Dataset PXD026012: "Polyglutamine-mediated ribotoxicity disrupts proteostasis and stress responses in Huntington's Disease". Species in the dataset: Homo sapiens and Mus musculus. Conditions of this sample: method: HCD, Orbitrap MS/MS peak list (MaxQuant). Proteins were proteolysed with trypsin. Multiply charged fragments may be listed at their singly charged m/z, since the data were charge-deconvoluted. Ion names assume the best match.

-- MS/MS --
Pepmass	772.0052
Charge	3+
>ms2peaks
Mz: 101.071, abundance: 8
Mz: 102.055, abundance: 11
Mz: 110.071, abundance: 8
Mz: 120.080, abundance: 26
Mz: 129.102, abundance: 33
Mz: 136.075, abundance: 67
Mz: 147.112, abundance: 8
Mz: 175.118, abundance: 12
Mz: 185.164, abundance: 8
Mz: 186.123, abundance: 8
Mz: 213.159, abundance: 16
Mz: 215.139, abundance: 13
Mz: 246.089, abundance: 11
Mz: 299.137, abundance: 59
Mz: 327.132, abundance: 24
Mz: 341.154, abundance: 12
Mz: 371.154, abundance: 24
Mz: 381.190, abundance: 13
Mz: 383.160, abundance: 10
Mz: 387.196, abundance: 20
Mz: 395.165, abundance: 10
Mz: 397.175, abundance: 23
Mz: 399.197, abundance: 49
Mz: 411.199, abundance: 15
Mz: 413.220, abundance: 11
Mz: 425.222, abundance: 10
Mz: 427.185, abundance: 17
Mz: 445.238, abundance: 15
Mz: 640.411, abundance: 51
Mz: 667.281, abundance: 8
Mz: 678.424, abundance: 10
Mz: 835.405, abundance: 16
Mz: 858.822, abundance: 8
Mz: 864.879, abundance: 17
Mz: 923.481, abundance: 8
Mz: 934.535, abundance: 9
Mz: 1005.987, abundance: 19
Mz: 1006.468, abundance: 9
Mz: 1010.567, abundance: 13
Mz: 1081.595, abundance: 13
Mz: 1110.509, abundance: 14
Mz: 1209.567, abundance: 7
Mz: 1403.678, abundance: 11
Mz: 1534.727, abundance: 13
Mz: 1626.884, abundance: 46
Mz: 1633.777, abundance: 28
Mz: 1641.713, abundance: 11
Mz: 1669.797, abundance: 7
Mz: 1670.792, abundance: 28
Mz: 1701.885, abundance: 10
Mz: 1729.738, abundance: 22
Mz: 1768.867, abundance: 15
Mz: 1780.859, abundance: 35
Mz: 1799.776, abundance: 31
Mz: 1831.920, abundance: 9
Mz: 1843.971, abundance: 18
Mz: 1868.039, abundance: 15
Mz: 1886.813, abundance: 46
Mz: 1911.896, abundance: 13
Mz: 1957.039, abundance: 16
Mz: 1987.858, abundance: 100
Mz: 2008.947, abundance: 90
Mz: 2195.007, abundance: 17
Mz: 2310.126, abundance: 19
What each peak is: nothing assigned
Call: none found
Measured neutral mass: 2312.994 Da